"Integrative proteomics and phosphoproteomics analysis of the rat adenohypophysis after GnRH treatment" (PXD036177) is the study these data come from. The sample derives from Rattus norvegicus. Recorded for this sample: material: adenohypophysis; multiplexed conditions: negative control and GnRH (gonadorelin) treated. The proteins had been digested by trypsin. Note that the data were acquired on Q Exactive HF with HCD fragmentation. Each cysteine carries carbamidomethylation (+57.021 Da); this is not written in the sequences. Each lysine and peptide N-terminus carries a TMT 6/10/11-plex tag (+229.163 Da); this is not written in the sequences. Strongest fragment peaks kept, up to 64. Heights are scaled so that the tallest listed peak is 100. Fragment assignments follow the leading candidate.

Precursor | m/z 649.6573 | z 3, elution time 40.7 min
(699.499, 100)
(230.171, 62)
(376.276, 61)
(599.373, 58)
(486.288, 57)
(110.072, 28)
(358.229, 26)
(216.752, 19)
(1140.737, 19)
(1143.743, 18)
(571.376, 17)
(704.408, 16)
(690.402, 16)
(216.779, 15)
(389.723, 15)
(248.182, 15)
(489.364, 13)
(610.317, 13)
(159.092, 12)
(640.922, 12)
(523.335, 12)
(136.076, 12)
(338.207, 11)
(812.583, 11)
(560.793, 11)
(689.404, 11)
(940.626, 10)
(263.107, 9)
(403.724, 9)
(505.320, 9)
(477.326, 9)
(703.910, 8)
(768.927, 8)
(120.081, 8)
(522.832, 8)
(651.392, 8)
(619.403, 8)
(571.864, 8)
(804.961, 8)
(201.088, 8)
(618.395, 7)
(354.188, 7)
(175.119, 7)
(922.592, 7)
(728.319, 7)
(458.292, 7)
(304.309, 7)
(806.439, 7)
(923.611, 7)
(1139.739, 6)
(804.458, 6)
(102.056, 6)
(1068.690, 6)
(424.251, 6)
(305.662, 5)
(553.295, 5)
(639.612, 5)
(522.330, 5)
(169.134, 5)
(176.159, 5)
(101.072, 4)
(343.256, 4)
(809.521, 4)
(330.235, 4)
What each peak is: 230.171 whole tag | 110.072 imm H | 610.317 b4 | 159.092 imm W | 560.793 b8^2+ | 263.107 y2 | 403.724 b6^2+ | 354.188 b5^2+ | 728.319 y6 | 806.439 b6 | 102.056 imm E | 424.251 b2 | 305.662 b4^2+ | 553.295 b3 | 101.072 imm Q
Possible sequences:
1. GHEGPVWQVAWAHP(ox)M | long shot
2. GHEGPVWQVAWAHPM(ox) | long shot
Too few site-determining ions to place the modification firmly.